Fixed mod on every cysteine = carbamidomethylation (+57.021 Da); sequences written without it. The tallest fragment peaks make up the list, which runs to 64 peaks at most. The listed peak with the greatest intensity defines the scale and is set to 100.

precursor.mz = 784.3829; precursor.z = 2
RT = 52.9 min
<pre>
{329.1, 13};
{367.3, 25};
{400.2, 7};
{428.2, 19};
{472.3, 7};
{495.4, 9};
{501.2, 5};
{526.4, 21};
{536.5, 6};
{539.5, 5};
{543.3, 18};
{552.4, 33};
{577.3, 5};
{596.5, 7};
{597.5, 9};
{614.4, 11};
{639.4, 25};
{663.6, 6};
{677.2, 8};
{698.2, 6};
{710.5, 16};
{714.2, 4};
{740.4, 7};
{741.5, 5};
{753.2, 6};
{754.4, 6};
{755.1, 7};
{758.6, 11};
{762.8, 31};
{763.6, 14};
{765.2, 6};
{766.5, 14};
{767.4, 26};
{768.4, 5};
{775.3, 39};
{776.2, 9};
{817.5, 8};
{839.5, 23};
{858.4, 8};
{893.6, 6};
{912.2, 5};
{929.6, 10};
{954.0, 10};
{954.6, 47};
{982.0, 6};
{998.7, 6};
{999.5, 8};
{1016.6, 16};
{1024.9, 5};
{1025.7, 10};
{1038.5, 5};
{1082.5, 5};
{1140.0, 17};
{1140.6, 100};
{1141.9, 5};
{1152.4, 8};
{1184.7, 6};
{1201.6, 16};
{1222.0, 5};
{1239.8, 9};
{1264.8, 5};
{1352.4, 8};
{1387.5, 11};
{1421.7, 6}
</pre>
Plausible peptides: {"TNLVWDEASGQWR[Label:13C(6)]": "firm, 99%"}
Modifications: a heavy SILAC label on R13
Elemental formula: C63[13C]6H100N20O22
Theoretical neutral mass: 1566.7522 Da
Precursor error: -0.6 ppm
Intensity explained: 57%
Backbone bonds with an ion: 11 of 12
Organism: Mus musculus
Observed mass: 1566.751 Da
Residues whose order the peaks leave open: T1-N2
Peak identities: 329.1 [b3] | 367.3 [y2] | 428.2 [b4] | 495.4 [y3] | 552.4 [y4] | 596.5 [b5-H2O] | 597.5 [b5-NH3] | 614.4 [b5] | 639.4 [y5] | 677.2 [y11 2+] | 710.5 [y6] | 775.3 [parent-H2O 2+] | 839.5 [y7] | 858.4 [b7] | 929.6 [b8] | 954.6 [y8] | 998.7 [b9-H2O] | 999.5 [b9-NH3] | 1016.6 [b9] | 1140.6 [y9] | 1184.7 [b11-NH3] | 1201.6 [b11] | 1239.8 [y10] | 1387.5 [b12]

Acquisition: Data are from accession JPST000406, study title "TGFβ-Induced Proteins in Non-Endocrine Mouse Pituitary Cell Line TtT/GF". Species: Mus musculus. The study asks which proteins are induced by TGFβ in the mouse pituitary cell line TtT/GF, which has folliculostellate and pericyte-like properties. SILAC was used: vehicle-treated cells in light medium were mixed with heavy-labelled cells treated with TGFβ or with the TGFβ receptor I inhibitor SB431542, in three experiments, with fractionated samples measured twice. Experimental condition: strain: TtT/GF; material: cultured cells; silac mix: vehicle (light) and TGFβ (heavy); fraction: fraction 2. The peptides result from digestion with trypsin. MS instrument: LTQ Orbitrap. The fragment scans are low resolution (about ±0.5 m/z).